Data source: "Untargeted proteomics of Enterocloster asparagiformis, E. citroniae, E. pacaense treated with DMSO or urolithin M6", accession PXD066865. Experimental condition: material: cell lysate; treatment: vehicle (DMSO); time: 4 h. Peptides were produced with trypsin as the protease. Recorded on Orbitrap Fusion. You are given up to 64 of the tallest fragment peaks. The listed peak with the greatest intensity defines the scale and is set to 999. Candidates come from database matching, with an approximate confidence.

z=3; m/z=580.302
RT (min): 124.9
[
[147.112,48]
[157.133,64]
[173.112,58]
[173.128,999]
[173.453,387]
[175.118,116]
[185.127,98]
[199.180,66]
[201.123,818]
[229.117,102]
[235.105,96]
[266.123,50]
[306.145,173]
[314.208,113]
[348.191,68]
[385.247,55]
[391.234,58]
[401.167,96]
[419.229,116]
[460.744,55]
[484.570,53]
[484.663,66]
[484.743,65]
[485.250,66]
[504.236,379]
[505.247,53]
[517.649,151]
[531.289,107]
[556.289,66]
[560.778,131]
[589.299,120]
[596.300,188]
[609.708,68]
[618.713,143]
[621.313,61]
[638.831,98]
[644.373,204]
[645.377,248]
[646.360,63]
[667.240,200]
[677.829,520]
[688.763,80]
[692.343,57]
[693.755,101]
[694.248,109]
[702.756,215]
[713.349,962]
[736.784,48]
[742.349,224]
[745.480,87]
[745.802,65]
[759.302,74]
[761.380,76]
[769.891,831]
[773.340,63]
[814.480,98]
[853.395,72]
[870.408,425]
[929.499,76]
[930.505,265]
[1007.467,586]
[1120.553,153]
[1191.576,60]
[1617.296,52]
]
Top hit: SLIAYAIHQYFQER
Assignment confidence: very high, 99%
PTMs: none
Theoretical neutral mass: 1737.8839 Da
Backbone bonds with an ion: 9 of 13
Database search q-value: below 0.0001
Order not shown by the fragments: S1-L2, Y10-E13
Fragment matches: 173.128: a2; 713.349: y11^2; 769.891: y12^2; 201.123: b2; 1007.467: y7; 677.829: y10^2; 870.408: y6; 504.236: y7^2; 742.349: y5; 596.300: y9^2; 306.145: int AYA; 1120.553: y8; 560.778: y8^2; 419.229: int IAYA; 175.118: y1; 314.208: b3; 185.127: int IA; 235.105: int AY; 761.380: y12-NH3^2; 348.191: int IAY; 485.250: int YAIH; 157.133: int IA-CO; 1191.576: y9; 385.247: b4; 266.123: int HQ